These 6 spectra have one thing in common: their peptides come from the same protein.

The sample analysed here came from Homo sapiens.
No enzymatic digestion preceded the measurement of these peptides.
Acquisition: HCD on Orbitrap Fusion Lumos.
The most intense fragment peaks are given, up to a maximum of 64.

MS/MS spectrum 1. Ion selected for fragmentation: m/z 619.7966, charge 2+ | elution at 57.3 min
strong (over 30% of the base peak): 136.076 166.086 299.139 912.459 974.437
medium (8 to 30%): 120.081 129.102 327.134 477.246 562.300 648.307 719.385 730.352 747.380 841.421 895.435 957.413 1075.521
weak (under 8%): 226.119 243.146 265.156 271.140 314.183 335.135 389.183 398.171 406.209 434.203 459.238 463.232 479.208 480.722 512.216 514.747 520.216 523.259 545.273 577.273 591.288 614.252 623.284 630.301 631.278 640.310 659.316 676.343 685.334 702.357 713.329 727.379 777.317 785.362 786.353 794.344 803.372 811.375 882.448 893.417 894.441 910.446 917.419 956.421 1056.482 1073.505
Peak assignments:
166.086 → y1+ +F
265.156 → y2+ +V
727.379 → y6+
841.421 → y7+ +N
912.459 → y8+ +A
1075.521 → y9+ +Y
327.134 → b2+ +YY
398.171 → b3+ +A
512.216 → b4+ +N
640.310 → b5+ +K
803.372 → b6+ +Y
917.419 → b7+ +N
974.437 → b8+ +G
1073.505 → b9+ +V
895.435 → y8-NH3+
623.284 → b5-NH3+
785.362 → b6-H2O+
786.353 → b6-NH3+
956.421 → b8-H2O+
957.413 → b8-NH3+
479.208 → b8-NH3++
1056.482 → b9-NH3+
299.139 → a2+
243.146 → int. NK
271.140 → int. NGV
314.183 → int. ANK
335.135 → int. YNG
406.209 → int. NKY
434.203 → int. YNGV
463.232 → int. KYNG
477.246 → int. YANK
120.081 → immonium F
136.076 → immonium Y
Plausible peptides:
* YYANKYNGVF: secure

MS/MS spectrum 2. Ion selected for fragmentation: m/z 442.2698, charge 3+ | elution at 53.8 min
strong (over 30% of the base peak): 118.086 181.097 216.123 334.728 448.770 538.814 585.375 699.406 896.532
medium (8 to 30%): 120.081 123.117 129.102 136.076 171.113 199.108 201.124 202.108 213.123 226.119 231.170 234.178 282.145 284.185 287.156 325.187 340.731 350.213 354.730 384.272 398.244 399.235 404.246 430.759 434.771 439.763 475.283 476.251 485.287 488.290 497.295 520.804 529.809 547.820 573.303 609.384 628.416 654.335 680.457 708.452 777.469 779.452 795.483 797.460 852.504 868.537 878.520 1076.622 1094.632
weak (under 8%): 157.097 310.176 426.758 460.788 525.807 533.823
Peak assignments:
118.086 → y1+ +V
231.170 → y2+ +L
384.272 → b3+ +RKV
609.384 → b5+ +PQ
708.452 → b6+ +V
354.730 → b6++
795.483 → b7+ +S
398.244 → b7++
896.532 → b8+ +T
448.770 → b8++
497.295 → b9++ +P
1094.632 → b10+ +T
547.820 → b10++
777.469 → b7-H2O+
878.520 → b8-H2O+
439.763 → b8-H2O++
488.290 → b9-H2O++
1076.622 → b10-H2O+
538.814 → b10-H2O++
680.457 → a6+
868.537 → a8+
325.187 → int. VPQ
Plausible peptides:
* RKVPQVSTPTLV: secure

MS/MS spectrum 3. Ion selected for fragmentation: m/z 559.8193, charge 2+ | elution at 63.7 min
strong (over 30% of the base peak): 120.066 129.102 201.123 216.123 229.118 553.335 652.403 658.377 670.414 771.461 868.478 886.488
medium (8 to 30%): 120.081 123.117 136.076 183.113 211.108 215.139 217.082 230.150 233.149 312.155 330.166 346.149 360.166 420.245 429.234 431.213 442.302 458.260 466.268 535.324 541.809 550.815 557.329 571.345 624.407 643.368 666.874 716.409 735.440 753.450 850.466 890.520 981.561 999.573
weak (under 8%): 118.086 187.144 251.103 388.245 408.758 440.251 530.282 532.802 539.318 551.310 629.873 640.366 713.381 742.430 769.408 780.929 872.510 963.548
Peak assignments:
120.066 → y1+ +T
233.149 → y2+ +L
890.520 → y8+
229.118 → b2+ +EV
330.166 → b3+ +T
458.260 → b4+ +K
571.345 → b5+ +L
670.414 → b6+ +V
771.461 → b7+ +T
886.488 → b8+ +D
999.573 → b9+ +L
215.139 → y2-H2O+
431.213 → y4-H2O+
530.282 → y5-H2O+
643.368 → y6-H2O+
872.510 → y8-H2O+
211.108 → b2-H2O+
312.155 → b3-H2O+
440.251 → b4-H2O+
553.335 → b5-H2O+
652.403 → b6-H2O+
753.450 → b7-H2O+
868.478 → b8-H2O+
981.561 → b9-H2O+
201.123 → a2+
550.815 → p-H2O++
551.310 → p-NH3++
217.082 → int. TD
230.150 → int. TK
429.234 → int. LVTD
442.302 → int. VTKL
Plausible peptides:
* EVTKLVTDLT: secure

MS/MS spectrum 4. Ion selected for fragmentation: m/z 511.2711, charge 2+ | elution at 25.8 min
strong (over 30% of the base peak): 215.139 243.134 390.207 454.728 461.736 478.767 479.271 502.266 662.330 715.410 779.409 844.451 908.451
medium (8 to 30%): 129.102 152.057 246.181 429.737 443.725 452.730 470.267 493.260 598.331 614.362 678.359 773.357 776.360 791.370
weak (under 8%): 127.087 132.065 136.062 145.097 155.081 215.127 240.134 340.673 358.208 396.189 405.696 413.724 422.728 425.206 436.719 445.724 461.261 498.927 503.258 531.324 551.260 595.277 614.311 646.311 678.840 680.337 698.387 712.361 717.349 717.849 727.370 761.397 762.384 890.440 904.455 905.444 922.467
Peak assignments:
246.181 → y2+ +KV
531.324 → y4+ +RE
678.359 → y5+ +M(ox)
779.409 → y6+ +T
390.207 → y6++
908.451 → y7+ +E
454.728 → y7++
243.134 → b2+ +IE
776.360 → b6+
904.455 → b7+ +K
452.730 → b7++
614.362 → y5-CH4SO+
715.410 → y6-CH4SO+
761.397 → y6-H2O+
762.384 → y6-NH3+
358.208 → y6-CH4SO++
844.451 → y7-CH4SO+
890.440 → y7-H2O+
422.728 → y7-CH4SO++
445.724 → y7-H2O++
712.361 → b6-CH4SO+
443.725 → b7-H2O++
215.139 → a2+
479.271 → p-CH4SO++
502.266 → p-H2O++
Plausible peptides:
* IETM(ox)REKV: secure

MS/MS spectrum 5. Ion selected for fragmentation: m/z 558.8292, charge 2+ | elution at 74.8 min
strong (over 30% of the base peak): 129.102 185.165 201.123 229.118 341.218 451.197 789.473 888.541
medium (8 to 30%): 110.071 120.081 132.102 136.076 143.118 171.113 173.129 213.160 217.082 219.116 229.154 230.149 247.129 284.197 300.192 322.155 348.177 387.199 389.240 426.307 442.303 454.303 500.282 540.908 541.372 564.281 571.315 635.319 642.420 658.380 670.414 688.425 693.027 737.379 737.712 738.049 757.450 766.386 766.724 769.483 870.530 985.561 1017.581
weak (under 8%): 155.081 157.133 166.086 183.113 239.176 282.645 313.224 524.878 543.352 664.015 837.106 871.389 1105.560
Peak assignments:
132.102 → y1+ +L
247.129 → y2+ +D
348.177 → y3+ +T
688.425 → y6+ +KLV
789.473 → y7+ +T
888.541 → y8+ +V
1017.581 → y9+ +E
229.118 → b2+ +VE
670.414 → b6+
769.483 → b7+ +V
870.530 → b8+ +T
985.561 → b9+ +D
201.123 → a2+
300.192 → a3+
642.420 → a6+
185.165 → int. LV-CO
213.160 → int. LV
217.082 → int. TD
230.149 → int. TK
442.303 → int. VTKL
Plausible peptides:
* VEVTKLVTDL: secure

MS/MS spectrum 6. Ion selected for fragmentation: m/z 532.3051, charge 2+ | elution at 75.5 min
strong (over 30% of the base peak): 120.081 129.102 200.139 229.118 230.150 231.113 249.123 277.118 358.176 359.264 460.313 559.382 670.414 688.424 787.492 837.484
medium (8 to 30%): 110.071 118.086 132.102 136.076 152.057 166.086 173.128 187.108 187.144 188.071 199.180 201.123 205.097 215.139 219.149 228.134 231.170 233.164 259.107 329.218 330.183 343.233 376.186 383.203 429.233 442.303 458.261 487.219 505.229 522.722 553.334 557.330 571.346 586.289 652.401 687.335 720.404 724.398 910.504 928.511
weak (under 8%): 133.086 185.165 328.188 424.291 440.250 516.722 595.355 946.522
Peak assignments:
118.086 → y1+ +V
231.170 → y2+ +L
359.264 → y3+ +K
460.313 → y4+ +T
559.382 → y5+ +V
688.424 → y6+ +E
787.492 → y7+ +V
277.118 → b2+ +EF
376.186 → b3+ +V
505.229 → b4+ +E
946.522 → b8+
442.303 → y4-H2O+
670.414 → y6-H2O+
259.107 → b2-H2O+
358.176 → b3-H2O+
487.219 → b4-H2O+
586.289 → b5-H2O+
687.335 → b6-H2O+
928.511 → b8-H2O+
249.123 → a2+
173.128 → int. VT-CO
201.123 → int. VT
229.118 → int. VE
230.150 → int. TK
328.188 → int. VEV
329.218 → int. VTK
343.233 → int. TKL
429.233 → int. VEVT
458.261 → int. EVTK
120.081 → immonium F
Plausible peptides:
* EFVEVTKLV: secure
Apparently also in the isolation window: NIIELVHQV/2 at m/z 532.81, with b2+ 228.134, y3+ 383.203, y5+ 595.355, y6+ 724.398, y7+ 837.484

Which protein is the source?
Albumin (ALB, P02769, Bos taurus).

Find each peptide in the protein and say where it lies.
YYANKYNGVF (179-188), IETMREKV (205-212), EFVEVTKLV (250-258), VEVTKLVTDL (252-261), EVTKLVTDLT (253-262), RKVPQVSTPTLV (436-447).

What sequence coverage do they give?
Coverage = 43/607 residues = 7%.